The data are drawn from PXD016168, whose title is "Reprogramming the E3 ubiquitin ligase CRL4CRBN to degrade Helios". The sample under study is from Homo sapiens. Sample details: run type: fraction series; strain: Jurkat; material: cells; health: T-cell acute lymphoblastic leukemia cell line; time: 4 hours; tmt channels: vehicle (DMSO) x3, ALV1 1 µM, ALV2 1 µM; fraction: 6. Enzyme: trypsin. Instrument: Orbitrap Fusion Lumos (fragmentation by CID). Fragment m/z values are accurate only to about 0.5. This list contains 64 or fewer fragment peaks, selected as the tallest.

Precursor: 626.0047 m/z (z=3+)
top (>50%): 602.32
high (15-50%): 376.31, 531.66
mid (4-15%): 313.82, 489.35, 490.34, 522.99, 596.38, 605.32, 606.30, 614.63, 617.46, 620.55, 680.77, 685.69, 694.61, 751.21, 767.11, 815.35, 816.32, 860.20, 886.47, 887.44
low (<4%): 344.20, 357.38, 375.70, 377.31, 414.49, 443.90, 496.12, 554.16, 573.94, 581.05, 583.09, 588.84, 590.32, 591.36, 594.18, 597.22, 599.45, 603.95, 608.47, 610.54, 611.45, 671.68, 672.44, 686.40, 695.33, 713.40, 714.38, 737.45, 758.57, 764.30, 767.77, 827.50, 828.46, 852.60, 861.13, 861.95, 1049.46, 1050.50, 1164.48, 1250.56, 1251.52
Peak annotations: 531.66 is y7^2+, 376.31 is y1, 489.35 is y2, 815.35 is b6, 751.21 is b12^2+, 694.61 is b11^2+, 767.11 is y12^2+, 886.47 is b7, 313.82 is y3^2+, 713.40 is y4, 377.31 is y1 isotope, 344.20 is b1, 357.38 is y4^2+, 608.47 is y3-18, 827.50 is y5, 1049.46 is b8, 1250.56 is b10
Top hit: (+229.16)-NPSTADAYNSHLK(+229.16) [99%]
Modified residues: a TMT 6/10/11-plex tag on the N-terminus and a TMT 6/10/11-plex tag on K13
Formula: C76[13C]8H132N20[15N]2O26
Mass error: +1.6 ppm
Intensity explained: 30%
Cleavages seen: 8 of 12
Source protein: Spermatogenesis-associated protein 33 (SPATA33, Q96N06)
Location: 126-138
Protein's organism: Homo sapiens